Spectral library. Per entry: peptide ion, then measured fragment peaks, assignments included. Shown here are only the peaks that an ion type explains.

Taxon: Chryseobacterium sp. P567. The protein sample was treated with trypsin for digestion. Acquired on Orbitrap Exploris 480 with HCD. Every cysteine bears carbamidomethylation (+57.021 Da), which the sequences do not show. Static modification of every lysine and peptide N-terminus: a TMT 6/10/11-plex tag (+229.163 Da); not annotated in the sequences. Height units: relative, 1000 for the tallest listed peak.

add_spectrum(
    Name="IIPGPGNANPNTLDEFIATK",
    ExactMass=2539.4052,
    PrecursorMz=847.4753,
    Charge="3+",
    x=np.array([120.081,212.103,230.170,295.140,313.151,315.259,343.254,376.276,456.338,477.324,548.360,661.443,808.510,878.530,937.557,949.567,1046.591,1052.580,1063.609]),
    height=np.array([182,183,1000,181,217,132,320,736,734,411,718,419,212,117,119,131,145,217,710]),
    ann=["immonium F","internal-GPG","whole tag","internal-PNT-H2O","internal-PNT","a_1","b_1","y_1","b_2","y_2","y_3","y_4","y_5","b_7","y_6","b_8","b_9-NH3","y_7","b_9"]
)
Confidence: confident, 99%

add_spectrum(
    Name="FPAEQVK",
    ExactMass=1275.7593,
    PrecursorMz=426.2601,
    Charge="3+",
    x=np.array([120.081,169.097,230.170,238.176,240.098,258.109,298.139,349.244,359.248,376.276,377.239,474.291,475.344,517.333,545.328,585.394,586.376,603.403,646.376,674.371,714.431,715.423,732.446,774.433,802.429]),
    height=np.array([73,20,327,16,54,15,24,109,14,1000,908,96,489,142,638,20,174,119,114,325,20,16,16,29,107]),
    ann=["immonium F","internal-PA","whole tag","y_2²⁺","internal-EQ-H2O","internal-EQ","internal-PAE","a_1","y_1-NH3","y_1","b_1","b_2","y_2","a_3","b_3","y_3-H2O","y_3-NH3","y_3","a_4","b_4","y_4-H2O","y_4-NH3","y_4","a_5","b_5"]
)
Confidence: confident, 99%